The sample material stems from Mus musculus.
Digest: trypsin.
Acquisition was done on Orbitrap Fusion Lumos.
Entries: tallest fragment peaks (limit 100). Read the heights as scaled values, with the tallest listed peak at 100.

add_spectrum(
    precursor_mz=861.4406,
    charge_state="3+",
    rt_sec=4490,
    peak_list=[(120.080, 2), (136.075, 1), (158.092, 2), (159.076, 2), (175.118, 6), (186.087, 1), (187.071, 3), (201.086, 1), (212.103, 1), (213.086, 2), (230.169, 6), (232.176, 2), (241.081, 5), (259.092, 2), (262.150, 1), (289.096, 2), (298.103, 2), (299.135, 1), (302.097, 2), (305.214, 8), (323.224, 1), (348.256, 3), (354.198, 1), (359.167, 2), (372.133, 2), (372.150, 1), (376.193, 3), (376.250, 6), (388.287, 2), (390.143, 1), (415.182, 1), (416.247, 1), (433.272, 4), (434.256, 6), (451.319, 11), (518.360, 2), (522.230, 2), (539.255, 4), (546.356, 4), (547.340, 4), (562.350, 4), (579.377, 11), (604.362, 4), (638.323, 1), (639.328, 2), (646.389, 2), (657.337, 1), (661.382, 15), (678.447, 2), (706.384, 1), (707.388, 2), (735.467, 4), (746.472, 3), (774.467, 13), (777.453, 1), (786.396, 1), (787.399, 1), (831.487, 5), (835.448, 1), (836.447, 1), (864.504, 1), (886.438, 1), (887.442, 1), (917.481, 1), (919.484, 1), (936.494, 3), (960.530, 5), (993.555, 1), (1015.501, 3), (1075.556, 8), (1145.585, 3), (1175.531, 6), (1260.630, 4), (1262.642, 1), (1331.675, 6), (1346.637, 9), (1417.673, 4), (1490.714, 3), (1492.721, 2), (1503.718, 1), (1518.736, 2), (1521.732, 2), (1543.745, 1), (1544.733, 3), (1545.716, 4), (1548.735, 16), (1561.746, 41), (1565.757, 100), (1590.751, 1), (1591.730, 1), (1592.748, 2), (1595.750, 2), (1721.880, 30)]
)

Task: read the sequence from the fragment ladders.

In neutral form, the 3+ precursor at m/z 861.4406 has a mass of 2581.300 Da.

y series, read from the C-terminus, starting from water plus a proton (19.018):
y1 451.319: +432.301 = K(+304.21)
y2 579.377: +128.058 = Q
y3 678.447: +99.070 = V
y4 735.467: +57.020 = G
y5 864.504: +129.037 = E
y6 993.555: +129.051 = E
Taking the last y ion from MH+ leaves 1588.75 = an open gap

b series, read from the N-terminus, starting from a proton (1.007):
b1 434.256: +433.249 = E with the terminal +304.21
b2 547.340: +113.084 = L/I
b3 604.362: +57.022 = G
b4 661.382: +57.020 = G
b5 774.467: +113.085 = L/I
b6 831.487: +57.020 = G
b7 960.530: +129.043 = E
b8 1075.556: +115.026 = D
b10 1260.630: +185.074 = possibly A + N, or G + Q
b11 1331.675: +71.045 = A

The complement of y 993.555 lies 258.08 from b 1331.675: perhaps E + E

Putting the steps together: (tmtpro)-ELGGLGED[185.074]A[258.08]EEGVQK(tmtpro). This is not a full sequence. Read L as L or I.

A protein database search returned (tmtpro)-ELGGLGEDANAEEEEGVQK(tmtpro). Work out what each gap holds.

Gap 185.074 -> AN (185.080)
Gap 258.08 -> EE (258.085)
Total: 2581.300 Da calculated, 2581.300 Da from the precursor.

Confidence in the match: 0.99
Assignments:
302.097: internal GED
305.214: tag ion
372.150: internal DANA
415.182: internal LGED
434.256: b(1)
451.319: y(1)
547.340: b(2)
562.350: y(2)-NH3
579.377: y(2)
604.362: b(3)
661.382: b(4)
678.447: y(3)
735.467: y(4)
746.472: a(5)
774.467: b(5)
831.487: b(6)
864.504: y(5)
960.530: b(7)
993.555: y(6)
1075.556: b(8)
1260.630: b(10)
1331.675: b(11)
1490.714: y(11)-NH3